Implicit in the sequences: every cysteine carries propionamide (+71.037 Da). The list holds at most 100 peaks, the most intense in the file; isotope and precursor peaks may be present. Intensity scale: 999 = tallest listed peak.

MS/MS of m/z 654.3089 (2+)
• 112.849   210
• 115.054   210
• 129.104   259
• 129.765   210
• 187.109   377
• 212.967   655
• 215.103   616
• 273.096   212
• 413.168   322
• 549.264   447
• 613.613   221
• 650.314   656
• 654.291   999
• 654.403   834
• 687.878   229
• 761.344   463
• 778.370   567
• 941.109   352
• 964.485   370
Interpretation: VDESVQTSSNNK
Conf.: probable
PTMs: none
Formula: C51H86N16O24
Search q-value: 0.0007
Source protein: Cordon-bleu WH2 repeat protein like 1 (COBLL1, A0A3Q1NNE9)
Neutral mass: 1306.603 Da
Residues whose order the peaks leave open: V1-D2, E3-V5, S8-K12
Ion assignments: 129.104 y1-H2O, 187.109 a2, 215.103 b2, 413.168 b4-H2O, 549.264 y5, 650.314 y6, 761.344 y7-NH3, 778.370 y7

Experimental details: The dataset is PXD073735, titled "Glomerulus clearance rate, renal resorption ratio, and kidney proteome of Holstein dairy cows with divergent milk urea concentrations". Sample organism: Bos taurus. Conditions of this sample: strain: German Holstein; material: kidney cortex and medulla; medium: total mixed ration, 15% crude protein. The proteins underwent trypsin digestion. Instrument for these spectra: Q Exactive HF.